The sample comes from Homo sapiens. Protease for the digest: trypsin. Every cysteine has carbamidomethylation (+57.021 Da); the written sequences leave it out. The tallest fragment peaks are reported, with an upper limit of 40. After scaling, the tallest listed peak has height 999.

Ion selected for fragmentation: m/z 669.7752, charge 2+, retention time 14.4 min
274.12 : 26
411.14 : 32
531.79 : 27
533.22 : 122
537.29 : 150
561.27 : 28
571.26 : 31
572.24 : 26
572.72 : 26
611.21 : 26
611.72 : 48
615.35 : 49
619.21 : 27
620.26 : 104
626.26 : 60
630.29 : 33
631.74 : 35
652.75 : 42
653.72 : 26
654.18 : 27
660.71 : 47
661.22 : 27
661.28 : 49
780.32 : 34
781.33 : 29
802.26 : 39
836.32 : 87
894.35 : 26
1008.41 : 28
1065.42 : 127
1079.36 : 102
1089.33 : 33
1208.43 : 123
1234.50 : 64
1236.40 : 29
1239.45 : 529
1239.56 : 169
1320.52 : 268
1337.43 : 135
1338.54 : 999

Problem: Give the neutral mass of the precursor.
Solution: 1337.536 Da. Working: subtract the proton mass 1.00728 from the m/z, then multiply by 2.

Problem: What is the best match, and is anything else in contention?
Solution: SWGNNY(ph)PQHR
Chance of being right: 0.99

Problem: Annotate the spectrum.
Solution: y4 at 537.29, y5 at 780.32, y6 at 894.35, y7 at 1008.41, y8 at 1065.42, y8²⁺ at 533.22, y9²⁺ at 626.26, b2 at 274.12, b6 at 802.26, precursor at 1338.54

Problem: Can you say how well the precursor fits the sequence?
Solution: Using the theoretical m/z of 669.7724, one obtains an error of +4.2 ppm.